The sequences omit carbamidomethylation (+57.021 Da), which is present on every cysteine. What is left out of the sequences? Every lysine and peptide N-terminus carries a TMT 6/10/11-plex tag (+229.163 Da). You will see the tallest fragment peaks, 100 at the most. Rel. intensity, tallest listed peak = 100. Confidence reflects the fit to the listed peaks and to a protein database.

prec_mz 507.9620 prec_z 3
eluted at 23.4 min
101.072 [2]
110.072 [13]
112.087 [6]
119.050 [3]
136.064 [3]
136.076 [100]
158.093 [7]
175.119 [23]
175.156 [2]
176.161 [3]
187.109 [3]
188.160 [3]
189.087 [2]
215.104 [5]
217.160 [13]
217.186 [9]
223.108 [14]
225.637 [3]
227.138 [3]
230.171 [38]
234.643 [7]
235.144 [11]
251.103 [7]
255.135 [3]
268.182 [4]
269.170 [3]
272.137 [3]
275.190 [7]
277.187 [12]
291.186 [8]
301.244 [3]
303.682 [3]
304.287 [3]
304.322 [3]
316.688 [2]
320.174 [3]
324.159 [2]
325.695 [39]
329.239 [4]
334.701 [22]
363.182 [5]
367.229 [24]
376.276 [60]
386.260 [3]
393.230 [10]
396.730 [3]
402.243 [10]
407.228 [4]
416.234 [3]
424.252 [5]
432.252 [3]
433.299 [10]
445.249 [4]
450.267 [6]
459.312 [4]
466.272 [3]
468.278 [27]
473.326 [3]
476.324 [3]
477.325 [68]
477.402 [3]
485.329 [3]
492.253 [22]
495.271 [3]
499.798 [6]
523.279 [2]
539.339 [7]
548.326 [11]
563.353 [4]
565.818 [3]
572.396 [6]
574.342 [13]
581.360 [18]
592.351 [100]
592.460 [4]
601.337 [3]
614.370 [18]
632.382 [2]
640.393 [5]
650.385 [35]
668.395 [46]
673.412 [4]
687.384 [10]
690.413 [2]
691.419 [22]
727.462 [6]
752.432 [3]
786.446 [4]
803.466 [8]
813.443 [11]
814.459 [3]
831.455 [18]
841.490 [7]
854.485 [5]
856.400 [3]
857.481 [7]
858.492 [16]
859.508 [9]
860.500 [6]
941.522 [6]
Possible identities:
1. HTLSYVDTK - 0.99
Modified residues: only the fixed ones
Precursor mass error: +2.4 ppm
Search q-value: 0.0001
Protein: Succinate dehydrogenase [ubiquinone] flavoprotein subunit, mitochondrial (Sdha, Q920L2)
Protein positions: 617-625
Organism: Rattus norvegicus
Precursor neutral mass: 1520.864 Da
Residues the ladder does not order: none
Ion assignments: [(376.276, "y1"), (477.325, "y2"), (592.351, "y3"), (691.419, "y4"), (854.485, "y5"), (941.522, "y6"), (367.229, "b1"), (468.278, "b2"), (234.643, "b2^2"), (581.360, "b3"), (291.186, "b3^2"), (668.395, "b4"), (334.701, "b4^2"), (831.455, "b5"), (416.234, "b5^2"), (523.279, "b7^2"), (459.312, "y2-H2O"), (574.342, "y3-H2O"), (673.412, "y4-H2O"), (450.267, "b2-H2O"), (225.637, "b2-H2O^2"), (563.353, "b3-H2O"), (650.385, "b4-H2O"), (325.695, "b4-H2O^2"), (813.443, "b5-H2O"), (407.228, "b5-H2O^2"), (803.466, "a5"), (187.109, "int(VD-CO)"), (215.104, "int(VD)"), (223.108, "int(SY-CO)"), (251.103, "int(SY)"), (110.072, "H immonium"), (136.076, "Y immonium"), (230.171, "intact tag")]

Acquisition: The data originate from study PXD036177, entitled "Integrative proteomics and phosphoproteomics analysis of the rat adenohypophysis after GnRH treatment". The sample was prepared from Rattus norvegicus. Recorded for this sample: material: adenohypophysis; multiplexed conditions: negative control and GnRH (gonadorelin) treated. The protein sample was treated with trypsin for digestion. The spectra come from Q Exactive HF, and fragmentation was by HCD.